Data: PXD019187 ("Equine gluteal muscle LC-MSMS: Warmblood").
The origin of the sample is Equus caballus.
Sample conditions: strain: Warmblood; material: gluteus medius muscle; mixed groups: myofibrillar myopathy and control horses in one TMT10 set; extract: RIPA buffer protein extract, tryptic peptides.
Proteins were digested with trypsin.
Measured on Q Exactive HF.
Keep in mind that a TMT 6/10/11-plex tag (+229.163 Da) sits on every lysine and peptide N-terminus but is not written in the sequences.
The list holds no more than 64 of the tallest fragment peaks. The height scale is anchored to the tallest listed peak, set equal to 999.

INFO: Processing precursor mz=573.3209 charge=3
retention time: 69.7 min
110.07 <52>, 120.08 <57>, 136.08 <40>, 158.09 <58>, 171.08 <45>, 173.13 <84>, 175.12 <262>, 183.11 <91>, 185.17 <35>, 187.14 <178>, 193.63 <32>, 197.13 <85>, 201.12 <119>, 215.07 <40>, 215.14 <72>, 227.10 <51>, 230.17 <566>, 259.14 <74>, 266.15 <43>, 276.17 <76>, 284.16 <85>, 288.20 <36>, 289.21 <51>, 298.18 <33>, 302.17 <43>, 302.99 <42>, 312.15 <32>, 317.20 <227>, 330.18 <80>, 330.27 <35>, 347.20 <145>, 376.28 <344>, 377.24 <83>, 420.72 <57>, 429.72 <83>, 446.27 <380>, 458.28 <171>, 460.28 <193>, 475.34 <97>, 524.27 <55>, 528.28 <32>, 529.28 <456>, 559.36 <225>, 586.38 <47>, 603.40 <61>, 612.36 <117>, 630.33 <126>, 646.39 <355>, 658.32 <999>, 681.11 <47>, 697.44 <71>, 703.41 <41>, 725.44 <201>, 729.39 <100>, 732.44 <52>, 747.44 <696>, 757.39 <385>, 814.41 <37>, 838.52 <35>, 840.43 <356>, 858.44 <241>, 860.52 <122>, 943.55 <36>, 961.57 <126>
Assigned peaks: y1-NH3 = 158.09 | internal VT-CO = 173.13 | y1 = 175.12 | internal VT-H2O = 183.11 | internal TL-CO = 187.14 | internal TL-H2O = 197.13 | internal VT = 201.12 | internal TL = 215.14 | intact tag = 230.17 | y2-NH3 = 259.14 | y2 = 276.17 | internal LTS-H2O = 284.16 | a1 = 289.21 | internal LTS = 302.17 | b1 = 317.20 | y3-NH3 = 330.18 | y3 = 347.20 | y4 = 446.27 | b3 = 529.28 | y5 = 559.36 | a4 = 630.33 | y6 = 646.39 | b4 = 658.32 | a5 = 729.39 | y7 = 747.44 | b5 = 757.39 | b6-H2O = 840.43 | b6 = 858.44 | y8 = 860.52 | y9-H2O = 943.55 | y9 = 961.57
Candidate peptides:
- SPDEVTLTSIVATR: confident, 99%
PTMs: only the fixed ones; Elemental formula: C71[13C]4H129N18[15N]O26; Calculated mass: 1716.9461 Da; Precursor error: -3.0 ppm; Share of listed intensity explained: 74%; Cleavages seen: 12 of 13; Precursor neutral mass: 1716.941 Da